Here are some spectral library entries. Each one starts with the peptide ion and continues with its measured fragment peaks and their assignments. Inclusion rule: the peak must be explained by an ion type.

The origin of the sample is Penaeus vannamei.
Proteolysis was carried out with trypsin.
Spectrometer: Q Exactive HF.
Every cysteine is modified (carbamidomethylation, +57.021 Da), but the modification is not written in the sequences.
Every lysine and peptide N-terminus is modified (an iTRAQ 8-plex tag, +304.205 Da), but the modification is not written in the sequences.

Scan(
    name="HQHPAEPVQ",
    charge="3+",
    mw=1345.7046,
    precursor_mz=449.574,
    peak_list={110.07: (10000, "imm(H)"), 130.05: (9213, "y(1)-NH3"), 147.08: (8341, "y(1)"), 298.14: (2740, "PAE internal"), 305.21: (3144, "cleaved tag"), 354.20: (3615, "b(3)^2"), 395.19: (2321, "PAEP internal"), 438.24: (2774, "b(5)^2"), 442.26: (1695, "b(1)"), 502.76: (4710, "b(6)^2"), 551.29: (2084, "b(7)^2"), 570.33: (2461, "b(2)"), 679.39: (1411, "a(3)"), 707.39: (3239, "b(3)")}
)
How sure: almost certain